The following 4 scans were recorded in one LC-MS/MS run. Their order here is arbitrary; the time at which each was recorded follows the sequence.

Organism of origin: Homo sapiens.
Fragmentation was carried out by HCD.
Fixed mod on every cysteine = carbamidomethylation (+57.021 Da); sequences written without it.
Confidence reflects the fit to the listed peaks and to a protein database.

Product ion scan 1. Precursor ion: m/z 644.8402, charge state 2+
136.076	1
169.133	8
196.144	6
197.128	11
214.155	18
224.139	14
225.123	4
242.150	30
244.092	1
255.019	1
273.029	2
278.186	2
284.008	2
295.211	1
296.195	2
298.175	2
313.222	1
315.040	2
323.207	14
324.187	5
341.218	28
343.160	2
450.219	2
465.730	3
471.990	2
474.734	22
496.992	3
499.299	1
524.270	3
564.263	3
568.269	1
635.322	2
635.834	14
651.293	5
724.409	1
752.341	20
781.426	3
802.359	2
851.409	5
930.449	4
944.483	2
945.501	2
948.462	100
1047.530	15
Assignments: 169.133: int(VP-CO) | 197.128: int(VP) | 214.155: a2+ | 224.139: b2-H2O+ | 225.123: b2-NH3+ | 242.150: b2+ | 296.195: int(VPV) | 298.175: int(PVT) | 313.222: a3+ | 323.207: b3-H2O+ | 324.187: b3-NH3+ | 341.218: b3+ | 450.219: y4+ | 465.730: y9-H2O++ | 474.734: y9++ | 524.270: y10++ | 564.263: y5+ | 635.834: precursor-H2O++ | 651.293: y6+ | 752.341: y7+ | 851.409: y8+ | 930.449: y9-H2O+ | 948.462: y9+ | 1047.530: y10+
First choice: QLVPVTSNSSEK
Confidence: very high
Elution time: 28.8 minutes

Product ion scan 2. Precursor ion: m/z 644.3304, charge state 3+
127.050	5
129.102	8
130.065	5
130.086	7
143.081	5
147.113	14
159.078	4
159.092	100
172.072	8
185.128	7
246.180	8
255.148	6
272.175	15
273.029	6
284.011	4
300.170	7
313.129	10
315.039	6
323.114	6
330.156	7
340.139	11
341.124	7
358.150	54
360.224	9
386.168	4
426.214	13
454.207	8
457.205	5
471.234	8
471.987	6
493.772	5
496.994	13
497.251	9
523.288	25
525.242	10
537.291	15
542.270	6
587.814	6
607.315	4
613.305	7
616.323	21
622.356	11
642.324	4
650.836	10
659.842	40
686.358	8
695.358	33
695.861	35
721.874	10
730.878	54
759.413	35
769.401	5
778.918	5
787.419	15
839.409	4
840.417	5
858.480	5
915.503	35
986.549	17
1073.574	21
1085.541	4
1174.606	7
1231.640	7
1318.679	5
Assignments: 129.102: y1-H2O+ | 130.086: y1-NH3+ | 143.081: int(AA) | 147.113: y1+ | 159.078: int(AS) | 159.092: imm W | 172.072: b2+ | 185.128: int(LA) | 246.180: y2+ | 272.175: int(WL-CO) | 300.170: int(WL) | 330.156: a3+ | 340.139: b3-H2O+ | 341.124: b3-NH3+ | 358.150: b3+ | 360.224: y3+ | 454.207: b4-NH3+ | 471.234: b4+ | 493.772: y9++ | 523.288: y4+ | 525.242: b5-NH3+ | 537.291: y10++ | 542.270: b5+ | 587.814: y11++ | 607.315: y12-H2O++ | 613.305: b6+ | 616.323: y12++ | 622.356: y5+ | 650.836: y13-H2O++ | 659.842: y13++ | 686.358: y14-H2O++ | 695.358: y14++ | 695.861: y14++ M+1 | 721.874: y15-H2O++ | 730.878: y15++ | 759.413: y6+ | 787.419: y16++ | 858.480: y7+ | 915.503: y8+ | 986.549: y9+ | 1073.574: y10+ | 1174.606: y11+ | 1231.640: y12+ | 1318.679: y13+
First choice: GNWLAASGTSAGVHVYNVK
Confidence: very high
Elution time: 39.4 minutes

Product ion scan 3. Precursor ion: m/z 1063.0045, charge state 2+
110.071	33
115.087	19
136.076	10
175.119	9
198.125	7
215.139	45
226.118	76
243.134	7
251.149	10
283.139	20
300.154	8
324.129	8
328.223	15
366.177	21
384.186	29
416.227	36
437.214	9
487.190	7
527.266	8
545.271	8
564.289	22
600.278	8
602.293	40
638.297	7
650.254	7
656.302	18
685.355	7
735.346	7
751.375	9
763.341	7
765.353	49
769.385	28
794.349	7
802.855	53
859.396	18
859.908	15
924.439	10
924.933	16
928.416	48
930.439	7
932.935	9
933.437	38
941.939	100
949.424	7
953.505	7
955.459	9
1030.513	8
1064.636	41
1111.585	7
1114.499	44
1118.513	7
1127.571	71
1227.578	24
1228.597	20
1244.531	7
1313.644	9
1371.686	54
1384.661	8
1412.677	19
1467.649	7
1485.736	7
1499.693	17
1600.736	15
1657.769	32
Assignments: 110.071: imm H | 136.076: imm Y | 198.125: int(PQ-CO) | 215.139: a2+ | 226.118: int(PQ) | 243.134: b2+ | 251.149: int(HL) | 283.139: int(PQG) | 324.129: int(GEH) | 384.186: int(PQGT) | 416.227: y3+ | 437.214: int(GEHL) | 487.190: int(YGEH) | 527.266: y4-H2O+ | 545.271: y4+ | 602.293: y5+ | 765.353: y6+ | 928.416: y7+ | 932.935: y16-H2O++ | 933.437: y16-NH3++ | 941.939: y16++ | 1114.499: y8+ | 1227.578: y9+ | 1412.677: y11+ | 1499.693: y12+ | 1600.736: y13+ | 1657.769: y14+
First choice: ELPQGTSGQLWYYGEHLF
Confidence: very high
Elution time: 54.5 minutes

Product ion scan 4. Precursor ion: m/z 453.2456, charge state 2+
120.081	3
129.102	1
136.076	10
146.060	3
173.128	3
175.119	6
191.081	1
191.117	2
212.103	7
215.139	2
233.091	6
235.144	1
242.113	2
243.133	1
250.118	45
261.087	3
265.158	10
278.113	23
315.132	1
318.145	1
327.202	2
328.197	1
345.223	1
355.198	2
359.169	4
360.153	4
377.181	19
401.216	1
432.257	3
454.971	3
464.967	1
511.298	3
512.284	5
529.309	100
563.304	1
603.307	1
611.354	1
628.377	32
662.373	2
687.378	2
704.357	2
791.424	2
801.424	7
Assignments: 136.076: imm Y | 175.119: y1+ | 242.113: int(PSG) | 250.118: a2+ | 261.087: b2-NH3+ | 265.158: y5++ | 278.113: b2+ | 328.197: y3-NH3+ | 345.223: y3+ | 355.198: int(PSGI) | 359.169: b3-H2O+ | 360.153: b3-NH3+ | 377.181: b3+ | 432.257: y4+ | 511.298: y5-H2O+ | 512.284: y5-NH3+ | 529.309: y5+ | 611.354: y6-NH3+ | 628.377: y6+
First choice: NYVPSGIR
Confidence: very high
Elution time: 30.4 minutes